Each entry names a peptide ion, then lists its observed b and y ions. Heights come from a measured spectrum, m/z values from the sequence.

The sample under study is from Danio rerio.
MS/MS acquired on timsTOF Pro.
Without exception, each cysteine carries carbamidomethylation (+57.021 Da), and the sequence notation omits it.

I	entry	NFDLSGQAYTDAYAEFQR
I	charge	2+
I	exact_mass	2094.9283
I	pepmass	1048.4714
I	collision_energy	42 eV
|peak|mass/charge|Height|label|
|:-:|:-:|:-:|:-:|
|1|262.1186|25|b(2)|
|2|303.1775|13|y(2)|
|3|377.1456|100|b(3)|
|4|450.2459|19|y(3)|
|5|490.2296|31|b(4)|
|6|577.2617|21|b(5)|
|7|579.2885|25|y(4)|
|8|634.2831|23|b(6)|
|9|650.3256|32|y(5)|
|10|762.3417|21|b(7)|
|11|813.3890|25|y(6)|
|12|833.3788|25|b(8)|
|13|884.4261|24|y(7)|
|14|996.4421|22|b(9)|
|15|999.4531|18|y(8)|
|16|1097.4899|27|b(10)|
|17|1100.5007|13|y(9)|
|18|1212.5167|28|b(11)|
|19|1263.5641|18|y(10)|
|20|1283.5538|16|b(12)|
|21|1334.6012|5|y(11)|
|22|1446.6172|6|b(13)|
|23|1519.6812|24|y(13)|
|24|1606.7133|19|y(14)|

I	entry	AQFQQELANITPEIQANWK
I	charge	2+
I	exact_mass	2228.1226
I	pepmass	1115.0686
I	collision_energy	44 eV
|peak|mass/charge|Height|label|
|:-:|:-:|:-:|:-:|
|1|333.1921|79|y(2)|
|2|347.1714|83|b(3)|
|3|447.2350|72|y(3)|
|4|475.2299|12|b(4)|
|5|518.2722|15|y(4)|
|6|603.2885|28|b(5)|
|7|646.3307|32|y(5)|
|8|732.3311|99|b(6)|
|9|759.4148|62|y(6)|
|10|845.4152|79|b(7)|
|11|888.4574|28|y(7)|
|12|916.4523|60|b(8)|
|13|985.5101|100|y(8)|
|14|1030.4952|12|b(9)|
|15|1086.5579|57|y(9)|
|16|1143.5793|15|b(10)|
|17|1199.6418|12|y(10)|
|18|1244.6270|28|b(11)|
|19|1313.6848|39|y(11)|
|20|1384.7219|15|y(12)|

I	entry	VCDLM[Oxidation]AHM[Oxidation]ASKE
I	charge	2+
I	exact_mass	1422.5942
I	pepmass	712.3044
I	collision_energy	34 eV
|peak|mass/charge|Height|label|
|:-:|:-:|:-:|:-:|
|1|260.1064|33|b(2)|
|2|276.1554|48|y(2)|
|3|363.1874|54|y(3)|
|4|375.1333|100|b(3)|
|5|434.2245|58|y(4)|
|6|488.2173|33|b(4)|
|7|581.2599|18|y(5)|
|8|635.2527|25|b(5)|
|9|706.2899|22|b(6)|
|10|718.3188|27|y(6)|
|11|789.3560|24|y(7)|
|12|843.3488|20|b(7)|
|13|936.3914|46|y(8)|
|14|990.3842|24|b(8)|
|15|1049.4755|18|y(9)|
|16|1061.4213|20|b(9)|
|17|1148.4534|34|b(10)|
|18|1164.5023|26|y(10)|

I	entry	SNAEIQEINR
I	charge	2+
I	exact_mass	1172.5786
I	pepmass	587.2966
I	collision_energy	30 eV
|peak|mass/charge|Height|label|
|:-:|:-:|:-:|:-:|
|1|202.0822|11|b(2)|
|2|273.1194|49|b(3)|
|3|289.1619|28|y(2)|
|4|402.1619|54|b(4)|
|5|402.2459|48|y(3)|
|6|515.2460|11|b(5)|
|7|531.2885|46|y(4)|
|8|643.3046|20|b(6)|
|9|659.3471|100|y(5)|
|10|772.3472|11|b(7)|
|11|772.4312|14|y(6)|
|12|885.4312|4|b(8)|
|13|901.4738|15|y(7)|
|14|972.5109|15|y(8)|

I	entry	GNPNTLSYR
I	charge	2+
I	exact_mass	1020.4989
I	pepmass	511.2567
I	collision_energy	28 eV
|peak|mass/charge|Height|label|
|:-:|:-:|:-:|:-:|
|1|269.1244|13|b(3)|
|2|338.1823|21|y(2)|
|3|383.1674|8|b(4)|
|4|425.2143|100|y(3)|
|5|484.2150|7|b(5)|
|6|538.2984|79|y(4)|
|7|597.2991|4|b(6)|
|8|639.3461|100|y(5)|
|9|684.3311|18|b(7)|
|10|753.3890|64|y(6)|
|11|847.3945|20|b(8)|
|12|850.4418|70|y(7)|

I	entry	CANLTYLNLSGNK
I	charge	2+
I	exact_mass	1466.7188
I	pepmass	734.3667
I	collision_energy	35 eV
|peak|mass/charge|Height|label|
|:-:|:-:|:-:|:-:|
|1|232.0750|58|b(2)|
|2|261.1557|12|y(2)|
|3|318.1772|37|y(3)|
|4|346.1180|100|b(3)|
|5|405.2092|27|y(4)|
|6|459.2020|65|b(4)|
|7|518.2933|23|y(5)|
|8|560.2497|50|b(5)|
|9|632.3362|57|y(6)|
|10|723.3130|48|b(6)|
|11|745.4203|51|y(7)|
|12|836.3971|12|b(7)|
|13|908.4836|30|y(8)|
|14|950.4400|5|b(8)|
|15|1009.5313|66|y(9)|
|16|1122.6154|5|y(10)|
|17|1150.5562|7|b(10)|
|18|1236.6583|23|y(11)|

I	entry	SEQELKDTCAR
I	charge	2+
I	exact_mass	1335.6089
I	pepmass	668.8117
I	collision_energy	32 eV
|peak|mass/charge|Height|label|
|:-:|:-:|:-:|:-:|
|1|345.1405|91|b(3)|
|2|406.1867|58|y(3)|
|3|474.1831|47|b(4)|
|4|507.2344|84|y(4)|
|5|587.2672|60|b(5)|
|6|622.2614|100|y(5)|
|7|750.3563|75|y(6)|
|8|830.3890|56|b(7)|
|9|863.4404|18|y(7)|
|10|931.4367|18|b(8)|
|11|992.4830|100|y(8)|
|12|1120.5415|38|y(9)|

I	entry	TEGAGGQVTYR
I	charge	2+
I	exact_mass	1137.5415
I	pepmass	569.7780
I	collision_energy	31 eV
|peak|mass/charge|Height|label|
|:-:|:-:|:-:|:-:|
|1|231.0975|45|b(2)|
|2|338.1823|46|y(2)|
|3|359.1561|11|b(4)|
|4|439.2299|37|y(3)|
|5|538.2984|21|y(4)|
|6|723.3784|36|y(6)|
|7|780.3999|100|y(7)|
|8|851.4370|26|y(8)|
|9|908.4584|92|y(9)|

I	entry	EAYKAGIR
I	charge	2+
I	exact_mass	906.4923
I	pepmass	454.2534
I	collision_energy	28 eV
|peak|mass/charge|Height|label|
|:-:|:-:|:-:|:-:|
|1|288.2030|7|y(2)|
|2|345.2245|13|y(3)|
|3|416.2616|2|y(4)|
|4|544.3566|100|y(5)|
|5|563.2824|1|b(5)|
|6|707.4199|57|y(6)|
|7|733.3879|1|b(7)|
|8|778.4570|10|y(7)|

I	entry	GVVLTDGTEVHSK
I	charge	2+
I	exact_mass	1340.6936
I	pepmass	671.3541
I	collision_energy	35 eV
|peak|mass/charge|Height|label|
|:-:|:-:|:-:|:-:|
|1|256.1656|52|b(3)|
|2|369.2496|25|b(4)|
|3|371.2037|100|y(3)|
|4|470.2722|67|y(4)|
|5|470.2973|44|b(5)|
|6|585.3243|43|b(6)|
|7|599.3148|12|y(5)|
|8|642.3457|23|b(7)|
|9|700.3624|10|y(6)|
|10|743.3934|42|b(8)|
|11|757.3839|34|y(7)|
|12|872.4108|49|y(8)|
|13|872.4360|10|b(9)|
|14|973.4585|28|y(9)|
|15|1086.5426|27|y(10)|

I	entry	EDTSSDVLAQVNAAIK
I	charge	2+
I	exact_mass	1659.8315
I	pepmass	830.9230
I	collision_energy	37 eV
|peak|mass/charge|Height|label|
|:-:|:-:|:-:|:-:|
|1|260.1969|26|y(2)|
|2|331.2340|28|y(3)|
|3|346.1245|14|b(3)|
|4|402.2711|30|y(4)|
|5|516.3140|39|y(5)|
|6|520.1885|13|b(5)|
|7|615.3824|36|y(6)|
|8|635.2155|7|b(6)|
|9|734.2839|7|b(7)|
|10|743.4410|53|y(7)|
|11|814.4781|100|y(8)|
|12|847.3680|18|b(8)|
|13|918.4051|17|b(9)|
|14|927.5622|60|y(9)|
|15|1026.6306|15|y(10)|
|16|1046.4636|22|b(10)|
|17|1141.6576|22|y(11)|
|18|1145.5321|14|b(11)|
|19|1228.6896|19|y(12)|
|20|1259.5750|6|b(12)|
|21|1315.7216|6|y(13)|